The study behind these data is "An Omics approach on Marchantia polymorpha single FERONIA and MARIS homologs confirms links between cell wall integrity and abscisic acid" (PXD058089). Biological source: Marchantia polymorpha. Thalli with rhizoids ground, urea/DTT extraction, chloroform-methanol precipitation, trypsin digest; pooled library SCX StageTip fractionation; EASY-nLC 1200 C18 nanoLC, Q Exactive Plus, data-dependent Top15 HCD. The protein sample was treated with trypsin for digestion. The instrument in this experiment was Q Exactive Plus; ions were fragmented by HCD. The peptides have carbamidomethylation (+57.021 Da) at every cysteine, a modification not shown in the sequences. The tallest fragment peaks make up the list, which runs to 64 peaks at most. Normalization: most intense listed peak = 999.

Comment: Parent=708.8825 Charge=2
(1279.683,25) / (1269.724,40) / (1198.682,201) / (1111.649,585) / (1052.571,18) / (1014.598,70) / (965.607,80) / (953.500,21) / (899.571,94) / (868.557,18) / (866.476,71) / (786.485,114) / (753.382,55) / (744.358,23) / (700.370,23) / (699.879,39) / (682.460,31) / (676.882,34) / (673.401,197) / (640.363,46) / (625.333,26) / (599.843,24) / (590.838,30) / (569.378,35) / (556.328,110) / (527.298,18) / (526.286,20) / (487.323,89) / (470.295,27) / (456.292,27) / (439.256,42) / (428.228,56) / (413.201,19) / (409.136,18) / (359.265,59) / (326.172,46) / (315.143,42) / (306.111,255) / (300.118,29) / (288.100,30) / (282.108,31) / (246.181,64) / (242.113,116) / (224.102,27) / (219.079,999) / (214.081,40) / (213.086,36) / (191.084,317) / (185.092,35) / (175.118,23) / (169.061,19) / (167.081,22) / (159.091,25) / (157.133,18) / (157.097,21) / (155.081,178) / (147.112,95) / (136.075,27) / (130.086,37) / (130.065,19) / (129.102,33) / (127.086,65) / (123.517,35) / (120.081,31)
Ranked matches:
#1 M(+15.99)ASPDLLWQLVK [99%]
Mods: oxidation on M1
Chemical formula: C65H105N15O18S
Error: +1.5 ppm
Intensity explained: 85%
Precursor neutral mass: 1415.750 Da
Order not shown by the fragments: none
Ions assigned: 129.102 is y1-H2O | 130.086 is y1-NH3 | 147.112 is y1 | 155.081 is b2-CH4SO | 157.097 is int(SP-CO) | 159.091 is imm(W) | 167.081 is int(SP-H2O) | 185.092 is int(SP) | 191.084 is a2 | 213.086 is int(PD) | 219.079 is b2 | 242.113 is b3-CH4SO | 246.181 is y2 | 282.108 is int(SPD-H2O) | 288.100 is b3-H2O | 300.118 is int(SPD) | 306.111 is b3 | 315.143 is int(WQ) | 326.172 is int(PDL) | 359.265 is y3 | 413.201 is int(SPDL) | 428.228 is int(LWQ) | 439.256 is int(PDLL) | 470.295 is y4-NH3 | 487.323 is y4 | 527.298 is int(WQLV) | 556.328 is y9^2 | 590.838 is y10-H2O^2 | 599.843 is y10^2 | 625.333 is int(PDLLW) | 673.401 is y5 | 676.882 is precursor-CH4SO^2 | 699.879 is precursor-H2O^2 | 700.370 is precursor-NH3^2 | 744.358 is b7 | 786.485 is y6 | 899.571 is y7 | 1014.598 is y8 | 1111.649 is y9 | 1198.682 is y10 | 1269.724 is y11